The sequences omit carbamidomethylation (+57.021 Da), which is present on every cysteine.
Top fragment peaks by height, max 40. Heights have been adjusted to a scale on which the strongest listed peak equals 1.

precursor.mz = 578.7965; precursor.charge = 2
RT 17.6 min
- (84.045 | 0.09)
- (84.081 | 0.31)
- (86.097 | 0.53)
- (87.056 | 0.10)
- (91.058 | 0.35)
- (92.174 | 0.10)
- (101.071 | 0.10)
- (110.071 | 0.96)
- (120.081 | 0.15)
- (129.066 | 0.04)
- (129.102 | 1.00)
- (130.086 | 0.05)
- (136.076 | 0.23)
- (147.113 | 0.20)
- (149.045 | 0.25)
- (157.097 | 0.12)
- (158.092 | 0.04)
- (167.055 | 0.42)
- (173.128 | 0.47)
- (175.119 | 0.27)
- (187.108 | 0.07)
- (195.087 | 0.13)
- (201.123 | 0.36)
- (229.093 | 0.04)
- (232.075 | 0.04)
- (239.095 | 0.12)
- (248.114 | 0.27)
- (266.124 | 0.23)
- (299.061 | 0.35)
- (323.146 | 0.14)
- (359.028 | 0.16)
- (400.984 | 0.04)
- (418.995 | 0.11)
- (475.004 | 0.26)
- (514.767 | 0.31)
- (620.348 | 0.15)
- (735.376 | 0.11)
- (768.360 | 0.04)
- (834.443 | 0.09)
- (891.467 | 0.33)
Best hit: GAHGVDAFGVAR
Chance of being right: 0.99
Next best: none in contention
Chemical formula: C50H77N17O15
Calculated monoisotopic mass: 1155.5785 Da
Matched intensity: 35%
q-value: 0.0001
Protein match: Alanine racemase (alr, B6ELK6)
Position in protein: 48-59
Protein's organism: Aliivibrio salmonicida
Neutral mass: 1155.578 Da
Annotation: 101.071 = a2, 110.071 = immonium H, 120.081 = immonium F, 129.066 = b2, 158.092 = y1-NH3, 175.119 = y1, 248.114 = b3-H2O, 266.124 = b3, 323.146 = b4, 514.767 = y10(2+), 620.348 = y6, 735.376 = y7, 834.443 = y8, 891.467 = y9

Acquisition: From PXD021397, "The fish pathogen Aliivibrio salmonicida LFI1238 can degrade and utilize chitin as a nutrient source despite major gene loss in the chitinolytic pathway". The sample was prepared from Aliivibrio salmonicida LFI1238. Sample details: strain: LFI1238; medium: minimal medium with 1% beta-chitin as sole carbon source; time: mid-exponential phase. Peptides were generated by digestion with trypsin. The instrument was Q Exactive, and the fragmentation method was HCD.